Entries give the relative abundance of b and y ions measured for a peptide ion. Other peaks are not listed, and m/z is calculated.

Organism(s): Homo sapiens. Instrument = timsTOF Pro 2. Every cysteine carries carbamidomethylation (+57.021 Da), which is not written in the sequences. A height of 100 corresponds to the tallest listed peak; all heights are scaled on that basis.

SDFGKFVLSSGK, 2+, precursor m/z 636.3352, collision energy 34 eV
204.13	77	y2
291.17	52	y3
350.13	8	b3
378.20	19	y4
407.16	19	b4
491.28	43	y5
535.25	19	b5
590.35	9	y6
682.32	46	b6
737.42	100	y7
781.39	17	b7
865.51	8	y8
894.47	16	b8
922.54	41	y9
1069.60	31	y10

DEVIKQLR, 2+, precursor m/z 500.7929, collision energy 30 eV
245.08	27	b2
288.20	6	y2
344.15	20	b3
416.26	37	y3
457.23	11	b4
544.36	100	y4
657.44	52	y5
713.38	4	b6
756.51	17	y6
885.55	4	y7

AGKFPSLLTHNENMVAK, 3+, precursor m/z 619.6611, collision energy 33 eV
404.23	92	b4
471.73	100	y8²⁺
522.25	23	y9²⁺
562.30	66	y5
578.79	53	y10²⁺
648.34	100	b12²⁺
691.34	81	y6
727.38	51	y13²⁺
805.39	94	y7
942.45	23	y8
1043.49	28	y9
1156.58	26	y10
1356.69	23	y12

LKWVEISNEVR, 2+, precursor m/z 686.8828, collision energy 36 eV
242.19	96	b2
274.19	19	y2
403.23	15	y3
428.27	28	b3
517.27	71	y4
527.33	29	b4
604.30	94	y5
656.38	89	b5
717.39	76	y6
846.43	95	y7
945.50	100	y8
1099.58	32	b9
1131.58	100	y9

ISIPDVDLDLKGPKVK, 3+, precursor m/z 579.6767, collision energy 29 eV
314.21	23	b3
385.27	21	y7²⁺
411.26	29	b4
471.33	39	y4
499.32	47	y9²⁺
528.35	44	y5
605.34	20	b11²⁺
606.37	25	y11²⁺
625.36	43	b6
656.45	18	y6
663.89	46	y12²⁺
682.38	31	b13²⁺
712.41	100	y13²⁺
768.95	47	y14²⁺
769.53	10	y7
884.56	9	y8
997.64	10	y9
1081.58	18	b10
1112.67	20	y10
1211.74	22	y11

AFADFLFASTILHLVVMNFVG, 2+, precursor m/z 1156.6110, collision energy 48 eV
322.18	73	y3
405.18	45	b4
436.22	100	y4
552.25	18	b5
567.26	80	y5
665.33	48	b6
666.33	41	y6
812.40	38	b7
878.48	70	y8
883.43	77	b8
970.47	20	b9
1015.54	21	y9
1342.76	18	y12
1429.79	100	y13
1434.74	45	b13
1500.82	41	y14
1547.83	57	b14
1646.89	18	b15
1647.89	89	y15

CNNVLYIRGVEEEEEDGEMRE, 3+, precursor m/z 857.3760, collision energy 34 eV
275.08	31	b2
304.16	74	y2
389.12	32	b3
488.19	57	b4
562.21	100	y9²⁺
601.28	78	b5
621.27	13	y5
736.29	25	y6
853.40	23	b14²⁺
985.43	57	y16²⁺
994.38	60	y8
1033.52	11	b8
1041.97	75	y17²⁺
1091.50	64	y18²⁺
1148.52	30	y19²⁺
1189.61	38	b10
1212.03	62	b20²⁺
1576.74	29	b13

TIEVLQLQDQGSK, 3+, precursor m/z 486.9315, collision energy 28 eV
215.14	100	b2
344.18	62	b3
419.22	90	y4
622.83	97	y11²⁺
662.31	32	y6
679.37	48	y12²⁺
684.39	77	b6

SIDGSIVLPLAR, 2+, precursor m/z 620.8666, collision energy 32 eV
201.12	66	b2
316.15	27	b3
373.17	39	b4
456.29	40	y4
569.38	100	y5
668.45	46	y6
672.36	32	b7
781.53	18	y7
868.56	22	y8
925.58	20	y9
1040.61	18	y10

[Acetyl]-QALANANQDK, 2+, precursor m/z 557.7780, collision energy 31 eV
171.08	100	b1
504.24	15	y4
575.28	81	y5
689.32	60	y6
760.36	100	y7
873.44	69	y8

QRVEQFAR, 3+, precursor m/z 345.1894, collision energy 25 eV
285.17	29	b2
393.22	100	y3
513.28	29	b4
521.28	12	y4
641.34	39	b5
650.33	29	y5

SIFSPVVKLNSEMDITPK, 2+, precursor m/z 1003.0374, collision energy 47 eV
244.17	57	y2
345.21	55	y3
435.22	100	b4
458.30	74	y4
573.32	49	y5
631.34	64	b6
730.41	60	b7
971.59	49	b9
1034.48	72	y9
1147.57	23	y10
1275.66	49	y11
1570.85	23	y14

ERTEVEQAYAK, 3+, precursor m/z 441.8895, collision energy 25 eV
290.66	60	y5²⁺
355.18	100	y6²⁺
436.71	20	b7²⁺
516.24	23	b4
580.31	67	y5
589.28	49	b10²⁺
744.35	57	b6
808.42	36	y7